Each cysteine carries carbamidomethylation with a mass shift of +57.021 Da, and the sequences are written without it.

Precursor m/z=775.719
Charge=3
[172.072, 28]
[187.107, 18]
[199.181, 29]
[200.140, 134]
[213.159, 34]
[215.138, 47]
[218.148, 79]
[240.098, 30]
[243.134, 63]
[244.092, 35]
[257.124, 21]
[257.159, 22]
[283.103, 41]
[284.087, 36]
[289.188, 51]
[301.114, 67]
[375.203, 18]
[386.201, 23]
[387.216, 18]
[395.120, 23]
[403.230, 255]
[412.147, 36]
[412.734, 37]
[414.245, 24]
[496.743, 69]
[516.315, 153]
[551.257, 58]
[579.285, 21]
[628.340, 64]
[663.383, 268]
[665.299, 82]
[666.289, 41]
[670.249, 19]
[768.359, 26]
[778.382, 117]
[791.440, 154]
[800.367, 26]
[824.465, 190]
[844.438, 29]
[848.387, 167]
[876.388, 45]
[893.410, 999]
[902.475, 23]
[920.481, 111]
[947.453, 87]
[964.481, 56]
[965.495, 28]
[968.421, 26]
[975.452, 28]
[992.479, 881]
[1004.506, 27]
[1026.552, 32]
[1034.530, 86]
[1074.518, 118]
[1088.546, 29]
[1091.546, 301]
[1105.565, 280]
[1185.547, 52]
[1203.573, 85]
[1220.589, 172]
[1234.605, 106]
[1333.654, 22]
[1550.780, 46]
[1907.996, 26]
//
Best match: unidentified
Neutral mass: 2324.135 Da

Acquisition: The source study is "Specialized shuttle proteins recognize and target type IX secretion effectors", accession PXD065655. This sample is of Flavobacterium johnsoniae origin. Protease: trypsin. Source instrument: Q Exactive Plus. Charge deconvolution was applied to those fragments whose charge was readable.